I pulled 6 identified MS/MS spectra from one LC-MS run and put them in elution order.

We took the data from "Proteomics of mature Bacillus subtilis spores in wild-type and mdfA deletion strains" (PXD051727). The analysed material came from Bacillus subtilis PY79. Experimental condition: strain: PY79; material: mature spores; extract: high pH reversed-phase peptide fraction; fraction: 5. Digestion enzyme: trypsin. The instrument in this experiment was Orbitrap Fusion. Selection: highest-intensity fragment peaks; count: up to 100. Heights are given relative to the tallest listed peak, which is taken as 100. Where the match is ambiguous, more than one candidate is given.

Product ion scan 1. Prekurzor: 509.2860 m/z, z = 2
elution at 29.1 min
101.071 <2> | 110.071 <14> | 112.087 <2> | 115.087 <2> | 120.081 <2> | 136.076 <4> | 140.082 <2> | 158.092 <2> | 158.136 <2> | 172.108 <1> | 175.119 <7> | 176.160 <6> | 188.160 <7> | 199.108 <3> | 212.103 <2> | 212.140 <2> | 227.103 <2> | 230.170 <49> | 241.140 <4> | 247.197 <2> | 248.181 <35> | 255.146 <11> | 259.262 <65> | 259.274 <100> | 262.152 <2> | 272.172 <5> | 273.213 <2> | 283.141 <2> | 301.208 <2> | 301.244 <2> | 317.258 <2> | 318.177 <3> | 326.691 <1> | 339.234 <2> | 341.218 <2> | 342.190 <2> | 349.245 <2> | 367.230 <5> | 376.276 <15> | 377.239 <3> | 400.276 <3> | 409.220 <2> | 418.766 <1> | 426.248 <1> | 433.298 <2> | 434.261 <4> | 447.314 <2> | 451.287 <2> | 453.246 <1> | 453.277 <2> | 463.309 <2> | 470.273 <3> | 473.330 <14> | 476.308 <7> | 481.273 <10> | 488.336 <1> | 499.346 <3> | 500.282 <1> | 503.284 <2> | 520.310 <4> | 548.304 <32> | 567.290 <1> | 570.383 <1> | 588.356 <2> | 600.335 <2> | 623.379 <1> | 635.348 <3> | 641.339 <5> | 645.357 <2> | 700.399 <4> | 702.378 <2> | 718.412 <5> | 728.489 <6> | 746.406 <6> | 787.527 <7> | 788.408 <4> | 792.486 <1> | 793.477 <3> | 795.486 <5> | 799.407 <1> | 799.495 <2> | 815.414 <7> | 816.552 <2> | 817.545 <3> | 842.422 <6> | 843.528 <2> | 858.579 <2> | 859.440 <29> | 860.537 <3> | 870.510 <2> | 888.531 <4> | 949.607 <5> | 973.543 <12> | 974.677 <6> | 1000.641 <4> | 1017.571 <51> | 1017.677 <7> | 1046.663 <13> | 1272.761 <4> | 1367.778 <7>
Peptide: [+229.1629]-FGNPTPR, 0.90
Mass error: -3.1 ppm
Protein's organism: Bacillus subtilis
Neutral mass: 1016.557 Da
Peak labels: y1 at 175.119 | y2 at 272.172 | y4 at 470.273 | y6 at 641.339 | b1 at 377.239 | b2 at 434.261 | b3 at 548.304 | b4 at 645.357 | b5 at 746.406 | y1-NH3 at 158.092 | y2-NH3 at 255.146 | y4-NH3 at 453.246 | y5-NH3 at 567.290 | a1 at 349.245 | a3 at 520.310 | a5 at 718.412 | precursor-H2O(2+) at 500.282 | precursor at 1017.571 | imm(R-NH3) at 112.087 | imm(F) at 120.081 | intact tag at 230.170

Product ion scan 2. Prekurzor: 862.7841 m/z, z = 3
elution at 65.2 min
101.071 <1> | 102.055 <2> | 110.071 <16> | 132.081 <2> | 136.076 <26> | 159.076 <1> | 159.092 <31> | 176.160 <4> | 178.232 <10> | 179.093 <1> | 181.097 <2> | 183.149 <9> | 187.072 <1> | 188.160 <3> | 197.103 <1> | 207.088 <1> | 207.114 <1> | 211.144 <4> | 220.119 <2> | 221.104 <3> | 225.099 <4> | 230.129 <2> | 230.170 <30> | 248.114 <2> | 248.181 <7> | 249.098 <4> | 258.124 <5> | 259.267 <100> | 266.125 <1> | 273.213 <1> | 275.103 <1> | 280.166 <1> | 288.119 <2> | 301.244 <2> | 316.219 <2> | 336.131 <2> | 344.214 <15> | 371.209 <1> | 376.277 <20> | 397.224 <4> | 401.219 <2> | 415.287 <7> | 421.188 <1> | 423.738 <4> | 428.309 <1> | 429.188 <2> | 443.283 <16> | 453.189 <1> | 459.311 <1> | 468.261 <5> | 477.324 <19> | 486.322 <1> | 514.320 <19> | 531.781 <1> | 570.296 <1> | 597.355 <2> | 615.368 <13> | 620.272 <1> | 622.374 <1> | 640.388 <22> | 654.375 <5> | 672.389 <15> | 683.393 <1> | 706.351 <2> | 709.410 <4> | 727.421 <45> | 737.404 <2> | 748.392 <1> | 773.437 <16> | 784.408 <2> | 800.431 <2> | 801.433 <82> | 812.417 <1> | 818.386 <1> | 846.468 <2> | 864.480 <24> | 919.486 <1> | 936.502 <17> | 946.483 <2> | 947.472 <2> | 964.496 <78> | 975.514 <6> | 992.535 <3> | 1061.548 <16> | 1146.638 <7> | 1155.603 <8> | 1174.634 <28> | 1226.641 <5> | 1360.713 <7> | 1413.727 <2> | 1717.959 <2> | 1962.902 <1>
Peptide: [+229.1629]-NVATGEYPIWAYQHSYTK[+229.1629], 0.99
Mass error: -0.6 ppm
Protein's organism: Bacillus subtilis
Neutral mass: 2585.330 Da
Peak labels: y1 at 376.277 | y2 at 477.324 | y3 at 640.388 | y4 at 727.421 | y5 at 864.480 | y6 at 992.535 | y7 at 1155.603 | y8 at 1226.641 | b1 at 344.214 | b2 at 443.283 | b3 at 514.320 | b4 at 615.368 | b5 at 672.389 | b6 at 801.433 | b7 at 964.496 | b8 at 1061.548 | b9 at 1174.634 | b10 at 1360.713 | y2-H2O at 459.311 | y3-H2O at 622.374 | y4-H2O at 709.410 | y5-H2O at 846.468 | y5-H2O(2+) at 423.738 | y6-NH3 at 975.514 | b4-H2O at 597.355 | b5-H2O at 654.375 | b6-NH3 at 784.408 | b7-H2O at 946.483 | b7-NH3 at 947.472 | a1 at 316.219 | a2 at 415.287 | a3 at 486.322 | a6 at 773.437 | a7 at 936.502 | a9 at 1146.638 | internal-TG at 159.076 | internal-PI-CO at 183.149 | internal-GE at 187.072 | internal-HS-CO at 197.103 | internal-HS-H2O at 207.088 | internal-PI at 211.144 | internal-HS at 225.099 | internal-WA-CO at 230.129 | internal-WA at 258.124 | internal-QH at 266.125 | internal-TGE at 288.119 | internal-IWA at 371.209 | internal-PIW at 397.224 | internal-WAY at 421.188 | internal-YQH at 429.188 | internal-PIWA at 468.261 | imm(Q) at 101.071 | imm(E) at 102.055 | imm(H) at 110.071 | imm(Y) at 136.076 | imm(W) at 159.092 | intact tag at 230.170

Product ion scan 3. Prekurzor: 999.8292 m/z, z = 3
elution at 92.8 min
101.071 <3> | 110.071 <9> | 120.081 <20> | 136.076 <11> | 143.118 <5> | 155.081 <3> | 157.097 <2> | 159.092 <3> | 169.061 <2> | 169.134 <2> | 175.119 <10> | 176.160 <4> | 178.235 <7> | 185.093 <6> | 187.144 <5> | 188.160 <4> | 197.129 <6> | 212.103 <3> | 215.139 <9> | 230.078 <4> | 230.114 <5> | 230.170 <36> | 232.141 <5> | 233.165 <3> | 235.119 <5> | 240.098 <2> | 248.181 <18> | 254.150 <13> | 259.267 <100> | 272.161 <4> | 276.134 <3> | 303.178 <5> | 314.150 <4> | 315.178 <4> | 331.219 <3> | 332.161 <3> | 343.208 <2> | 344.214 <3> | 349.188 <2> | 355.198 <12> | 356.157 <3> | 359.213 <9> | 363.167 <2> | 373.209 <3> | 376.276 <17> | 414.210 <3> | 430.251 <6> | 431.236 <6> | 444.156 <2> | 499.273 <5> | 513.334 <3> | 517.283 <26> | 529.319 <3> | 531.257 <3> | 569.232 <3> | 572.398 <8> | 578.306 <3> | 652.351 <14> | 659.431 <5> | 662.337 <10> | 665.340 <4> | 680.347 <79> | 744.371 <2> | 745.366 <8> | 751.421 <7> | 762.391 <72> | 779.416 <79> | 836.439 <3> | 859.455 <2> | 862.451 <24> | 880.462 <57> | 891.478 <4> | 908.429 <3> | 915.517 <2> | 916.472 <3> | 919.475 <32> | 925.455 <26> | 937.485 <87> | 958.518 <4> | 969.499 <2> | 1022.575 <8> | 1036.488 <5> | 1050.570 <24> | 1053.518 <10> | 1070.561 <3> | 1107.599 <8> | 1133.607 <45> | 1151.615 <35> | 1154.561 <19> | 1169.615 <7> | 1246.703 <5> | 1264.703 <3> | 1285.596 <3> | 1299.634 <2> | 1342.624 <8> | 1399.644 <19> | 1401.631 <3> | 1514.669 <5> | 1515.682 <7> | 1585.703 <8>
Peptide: [+229.1629]-EASYVTGITLFADGGMTQYPSFQAGR as its M+1 isotope, 0.90
Neutral mass: 2996.466 Da (M+1 peak)
Peak labels: y1 at 175.119 | y2 at 232.141 | y3 at 303.178 | y4 at 431.236 | y5 at 578.306 | y6 at 665.340 | y7 at 762.391 | y8 at 925.455 | y9 at 1053.518 | y10 at 1154.561 | y11 at 1285.596 | y12 at 1342.624 | y13 at 1399.644 | y14 at 1514.669 | y15 at 1585.703 | b1 at 359.213 | b2 at 430.251 | b3 at 517.283 | b4 at 680.347 | b5 at 779.416 | b6 at 880.462 | b7 at 937.485 | b8 at 1050.570 | b9 at 1151.615 | b10 at 1264.703 | y4-NH3 at 414.210 | y7-NH3 at 745.366 | y8-NH3 at 908.429 | y9-NH3 at 1036.488 | b3-H2O at 499.273 | b4-H2O at 662.337 | b6-H2O at 862.451 | b7-H2O at 919.475 | b9-H2O at 1133.607 | a1 at 331.219 | a4 at 652.351 | a5 at 751.421 | a8 at 1022.575 | internal-PS-CO at 157.097 | internal-PS at 185.093 | internal-IT-CO at 187.144 | internal-IT-H2O at 197.129 | internal-TQ-H2O at 212.103 | internal-IT at 215.139 | internal-DGG at 230.078 | internal-TQ at 230.114 | internal-TGI-H2O at 254.150 | internal-TGI at 272.161 | internal-FQ at 276.134 | internal-PSF-H2O at 314.150 | internal-PSF at 332.161 | internal-SFQ at 363.167 | internal-TGIT at 373.209 | internal-PSFQA at 531.257 | imm(Q) at 101.071 | imm(F) at 120.081 | imm(Y) at 136.076 | intact tag at 230.170 | y14+i at 1515.682

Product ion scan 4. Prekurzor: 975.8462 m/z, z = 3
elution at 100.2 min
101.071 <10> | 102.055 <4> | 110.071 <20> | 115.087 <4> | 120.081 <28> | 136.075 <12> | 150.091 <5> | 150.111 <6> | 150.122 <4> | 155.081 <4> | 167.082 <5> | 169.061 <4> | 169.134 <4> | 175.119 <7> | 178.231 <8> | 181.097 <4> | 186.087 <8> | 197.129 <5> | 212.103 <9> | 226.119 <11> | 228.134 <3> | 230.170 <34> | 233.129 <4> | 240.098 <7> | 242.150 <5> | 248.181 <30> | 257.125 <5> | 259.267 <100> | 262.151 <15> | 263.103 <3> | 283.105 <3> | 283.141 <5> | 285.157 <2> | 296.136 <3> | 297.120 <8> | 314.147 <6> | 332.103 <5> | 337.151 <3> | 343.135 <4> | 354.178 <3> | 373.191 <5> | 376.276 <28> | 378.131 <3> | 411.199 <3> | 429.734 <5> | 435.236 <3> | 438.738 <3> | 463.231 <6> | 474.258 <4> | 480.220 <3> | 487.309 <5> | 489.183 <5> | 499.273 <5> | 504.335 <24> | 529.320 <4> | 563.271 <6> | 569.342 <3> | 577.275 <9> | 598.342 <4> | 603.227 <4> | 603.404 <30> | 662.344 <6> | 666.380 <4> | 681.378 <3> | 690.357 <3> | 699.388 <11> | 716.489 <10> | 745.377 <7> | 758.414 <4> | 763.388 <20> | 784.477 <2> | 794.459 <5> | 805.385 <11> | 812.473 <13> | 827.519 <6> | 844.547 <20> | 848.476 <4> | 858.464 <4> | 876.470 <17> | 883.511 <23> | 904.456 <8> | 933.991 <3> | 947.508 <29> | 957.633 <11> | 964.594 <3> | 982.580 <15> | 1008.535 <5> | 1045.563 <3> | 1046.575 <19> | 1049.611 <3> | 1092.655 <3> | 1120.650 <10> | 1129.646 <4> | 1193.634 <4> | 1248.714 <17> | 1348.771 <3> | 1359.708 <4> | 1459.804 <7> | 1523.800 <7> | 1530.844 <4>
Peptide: [+229.1629]-M[+15.9949]GEVTIAVFDDTC[+57.0215]GNLIQIVQK[+229.1629], 0.90
Mass error: -7.7 ppm
Protein's organism: Bacillus subtilis
Neutral mass: 2924.517 Da
Peak labels: y1 at 376.276 | y2 at 504.335 | y3 at 603.404 | y4 at 716.489 | y5 at 844.547 | y6 at 957.633 | b3 at 563.271 | b4 at 662.344 | b5 at 763.388 | b6 at 876.470 | b7 at 947.508 | b8 at 1046.575 | y2-NH3 at 487.309 | y5-NH3 at 827.519 | b3-CH4SO at 499.273 | b4-CH4SO at 598.342 | b5-CH4SO at 699.388 | b5-H2O at 745.377 | b6-CH4SO at 812.473 | b6-H2O at 858.464 | b7-CH4SO at 883.511 | b8-CH4SO at 982.580 | b9-CH4SO at 1129.646 | b11-CH4SO at 1359.708 | a6 at 848.476 | internal-GNL at 285.157 | internal-C[+57.0215]GN at 332.103 | internal-FDD at 378.131 | imm(Q) at 101.071 | imm(E) at 102.055 | imm(F) at 120.081 | intact tag at 230.170

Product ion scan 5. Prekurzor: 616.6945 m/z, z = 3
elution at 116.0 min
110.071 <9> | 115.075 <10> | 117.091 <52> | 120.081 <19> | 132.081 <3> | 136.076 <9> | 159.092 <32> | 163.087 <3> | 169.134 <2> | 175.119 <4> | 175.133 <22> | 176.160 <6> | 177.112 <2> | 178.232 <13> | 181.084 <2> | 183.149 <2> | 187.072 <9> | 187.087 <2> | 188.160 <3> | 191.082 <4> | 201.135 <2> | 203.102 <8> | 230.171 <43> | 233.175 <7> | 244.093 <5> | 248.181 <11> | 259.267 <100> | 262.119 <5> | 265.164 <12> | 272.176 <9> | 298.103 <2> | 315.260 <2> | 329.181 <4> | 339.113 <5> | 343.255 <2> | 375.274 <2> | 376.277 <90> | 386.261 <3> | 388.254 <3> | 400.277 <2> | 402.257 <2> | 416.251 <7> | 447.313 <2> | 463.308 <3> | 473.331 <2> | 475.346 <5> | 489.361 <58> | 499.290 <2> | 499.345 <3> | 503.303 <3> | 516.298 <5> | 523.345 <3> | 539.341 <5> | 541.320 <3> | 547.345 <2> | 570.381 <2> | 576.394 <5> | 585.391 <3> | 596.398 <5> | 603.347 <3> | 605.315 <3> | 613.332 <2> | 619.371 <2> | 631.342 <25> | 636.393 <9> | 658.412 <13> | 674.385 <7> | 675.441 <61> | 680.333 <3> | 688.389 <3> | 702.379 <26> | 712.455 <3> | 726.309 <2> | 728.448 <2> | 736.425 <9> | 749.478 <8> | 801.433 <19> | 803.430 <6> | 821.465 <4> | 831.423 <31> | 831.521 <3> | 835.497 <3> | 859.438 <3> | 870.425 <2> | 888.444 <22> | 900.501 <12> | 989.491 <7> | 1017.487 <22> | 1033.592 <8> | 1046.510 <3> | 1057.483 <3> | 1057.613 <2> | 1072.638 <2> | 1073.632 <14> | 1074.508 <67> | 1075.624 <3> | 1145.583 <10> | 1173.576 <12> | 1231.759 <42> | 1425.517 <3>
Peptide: [+229.1629]-TANIGDVIVC[+57.0215]TVK[+229.1629], 0.90
Mass error: +1.3 ppm
Protein's organism: Bacillus subtilis
Neutral mass: 1847.062 Da
Peak labels: y1 at 376.277 | y2 at 475.346 | y3 at 576.394 | y4 at 736.425 | y5 at 835.497 | b2 at 402.257 | b3 at 516.298 | b6 at 801.433 | b7 at 900.501 | intact tag at 230.171

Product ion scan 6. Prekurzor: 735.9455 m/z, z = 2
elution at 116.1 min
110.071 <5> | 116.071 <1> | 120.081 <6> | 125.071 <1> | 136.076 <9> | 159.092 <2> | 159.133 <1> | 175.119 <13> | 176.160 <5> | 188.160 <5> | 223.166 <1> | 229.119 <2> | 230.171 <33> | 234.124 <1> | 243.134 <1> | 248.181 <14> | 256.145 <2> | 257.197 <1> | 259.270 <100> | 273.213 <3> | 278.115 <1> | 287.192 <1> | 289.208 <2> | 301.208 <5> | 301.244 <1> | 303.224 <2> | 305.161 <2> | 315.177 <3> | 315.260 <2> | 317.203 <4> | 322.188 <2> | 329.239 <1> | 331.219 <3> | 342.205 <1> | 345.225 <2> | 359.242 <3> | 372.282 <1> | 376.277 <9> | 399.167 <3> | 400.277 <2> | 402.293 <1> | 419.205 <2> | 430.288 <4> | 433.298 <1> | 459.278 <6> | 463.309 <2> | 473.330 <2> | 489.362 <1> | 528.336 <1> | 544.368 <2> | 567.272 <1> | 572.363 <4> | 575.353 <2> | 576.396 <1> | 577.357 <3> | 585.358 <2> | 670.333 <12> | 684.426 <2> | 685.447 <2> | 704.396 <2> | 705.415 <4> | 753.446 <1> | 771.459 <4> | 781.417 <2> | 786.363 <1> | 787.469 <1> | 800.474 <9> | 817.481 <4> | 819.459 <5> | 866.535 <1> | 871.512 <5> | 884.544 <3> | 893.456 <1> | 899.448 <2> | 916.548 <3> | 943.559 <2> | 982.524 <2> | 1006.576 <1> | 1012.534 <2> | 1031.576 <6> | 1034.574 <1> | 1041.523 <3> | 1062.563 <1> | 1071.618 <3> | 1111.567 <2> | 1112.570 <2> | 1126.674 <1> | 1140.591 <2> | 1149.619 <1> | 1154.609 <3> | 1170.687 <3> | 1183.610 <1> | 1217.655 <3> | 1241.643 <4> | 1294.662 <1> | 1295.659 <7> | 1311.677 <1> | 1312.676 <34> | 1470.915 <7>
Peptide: [+229.1629]-AVQGVSLIEAVR, 0.90
Mass error: -0.3 ppm
Protein's organism: Bacillus subtilis
Neutral mass: 1469.876 Da
Peak labels: y1 at 175.119 | y3 at 345.225 | y7 at 787.469 | y9 at 943.559 | y10 at 1071.618 | y11 at 1170.687 | b1 at 301.208 | b2 at 400.277 | b3 at 528.336 | b4 at 585.358 | b5 at 684.426 | b6 at 771.459 | b7 at 884.544 | b9 at 1126.674 | b6-H2O at 753.446 | b7-H2O at 866.535 | a1 at 273.213 | a2 at 372.282 | intact tag at 230.171